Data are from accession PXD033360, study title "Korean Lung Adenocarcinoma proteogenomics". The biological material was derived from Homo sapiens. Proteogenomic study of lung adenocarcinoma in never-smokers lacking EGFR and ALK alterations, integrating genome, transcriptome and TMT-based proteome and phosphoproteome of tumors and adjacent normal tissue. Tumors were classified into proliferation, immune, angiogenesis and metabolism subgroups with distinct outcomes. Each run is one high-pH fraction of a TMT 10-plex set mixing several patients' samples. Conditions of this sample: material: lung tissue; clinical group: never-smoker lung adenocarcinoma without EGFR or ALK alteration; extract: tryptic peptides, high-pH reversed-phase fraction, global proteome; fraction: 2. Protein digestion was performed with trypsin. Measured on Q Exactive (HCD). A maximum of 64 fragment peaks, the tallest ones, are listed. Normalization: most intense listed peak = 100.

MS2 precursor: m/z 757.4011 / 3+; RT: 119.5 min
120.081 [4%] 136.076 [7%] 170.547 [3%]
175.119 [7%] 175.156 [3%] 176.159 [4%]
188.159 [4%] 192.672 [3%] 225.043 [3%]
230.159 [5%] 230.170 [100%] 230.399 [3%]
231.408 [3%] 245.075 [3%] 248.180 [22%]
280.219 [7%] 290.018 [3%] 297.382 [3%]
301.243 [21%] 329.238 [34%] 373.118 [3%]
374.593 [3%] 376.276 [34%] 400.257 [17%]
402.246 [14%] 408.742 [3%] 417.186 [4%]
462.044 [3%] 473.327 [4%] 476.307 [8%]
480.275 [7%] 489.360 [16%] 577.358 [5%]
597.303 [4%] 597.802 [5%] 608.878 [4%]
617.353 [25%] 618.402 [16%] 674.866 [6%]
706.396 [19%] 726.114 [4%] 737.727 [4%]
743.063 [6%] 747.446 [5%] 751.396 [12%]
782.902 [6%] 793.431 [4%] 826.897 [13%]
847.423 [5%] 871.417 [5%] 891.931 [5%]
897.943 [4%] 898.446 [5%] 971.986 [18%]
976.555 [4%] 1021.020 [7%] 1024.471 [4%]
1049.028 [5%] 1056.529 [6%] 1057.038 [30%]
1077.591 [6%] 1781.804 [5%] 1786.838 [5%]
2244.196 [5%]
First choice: [TMT6plex]-VFTESEDRTASAEEIK[TMT6plex]
Reliability: 99%
PTMs: a TMT 6/10/11-plex tag on the N-terminus and a TMT 6/10/11-plex tag on K16
Calculated monoisotopic mass: 2269.1844 Da
Error: -1.3 ppm
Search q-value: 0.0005
Precursor neutral mass: 2269.181 Da
Labelled peaks: 120.08 is immonium F; 230.17 is tag ion; 245.08 is int(ED); 301.24 is a1; 329.24 is b1; 376.28 is y1; 476.31 is b2; 489.36 is y2; 577.36 is b3; 597.30 is b8^2; 597.80 is b8^2 M+1; 617.35 is y9^2; 618.40 is y3; 674.87 is y10^2; 706.40 is b4; 747.45 is y4; 751.40 is p-H2O^3; 782.90 is y12^2; 793.43 is b5; 826.90 is b13^2; 847.42 is y13^2; 897.94 is y14^2; 898.45 is y14^2 M+1; 976.56 is y7; 1077.59 is y8